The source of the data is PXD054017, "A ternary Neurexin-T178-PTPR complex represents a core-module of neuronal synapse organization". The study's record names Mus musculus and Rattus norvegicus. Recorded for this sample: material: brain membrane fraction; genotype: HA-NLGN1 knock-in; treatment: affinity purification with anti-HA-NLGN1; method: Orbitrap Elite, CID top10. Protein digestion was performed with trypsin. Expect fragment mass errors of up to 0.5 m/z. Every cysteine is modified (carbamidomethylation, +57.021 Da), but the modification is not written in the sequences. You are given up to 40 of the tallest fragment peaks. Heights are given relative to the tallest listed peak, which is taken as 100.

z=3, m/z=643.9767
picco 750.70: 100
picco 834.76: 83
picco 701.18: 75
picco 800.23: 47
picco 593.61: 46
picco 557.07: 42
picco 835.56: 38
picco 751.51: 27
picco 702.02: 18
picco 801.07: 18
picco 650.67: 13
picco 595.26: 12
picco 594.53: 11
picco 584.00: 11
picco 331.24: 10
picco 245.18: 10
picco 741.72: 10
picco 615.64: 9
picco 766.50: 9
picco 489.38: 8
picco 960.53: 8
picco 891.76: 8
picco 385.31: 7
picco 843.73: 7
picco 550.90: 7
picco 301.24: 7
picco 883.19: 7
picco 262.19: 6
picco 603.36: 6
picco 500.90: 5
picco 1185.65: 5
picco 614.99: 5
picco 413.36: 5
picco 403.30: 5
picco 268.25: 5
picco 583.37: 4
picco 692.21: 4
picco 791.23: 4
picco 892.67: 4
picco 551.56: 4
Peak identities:
- y5, 489.38
- y6 +N, 603.36
- y7 +Y, 766.50
- y9 +GH, 960.53
- y11 +PQ, 1185.65
- y11++, 593.61
- y12++ +N, 650.67
- y13++ +T, 701.18
- y14++ +V, 750.70
- y14+++, 500.90
- y15++ +V, 800.23
- y16++ +S, 843.73
- y17+++ +N(-nh3), 595.26
- b2 +FN(-nh3), 245.18
- y14-H2O++, 741.72
- y16-H2O++, 834.76
- b4-H2O, 413.36
- a4, 403.30
Possible identities: {"FN(-nh3)SVVTNPQGHYNPSTGK": "25%", "FNSVVTN(-nh3)PQGHYNPSTGK": "20%", "something else": "55%"}
The peaks do not settle the modification site.
Measured neutral mass: 1928.908 Da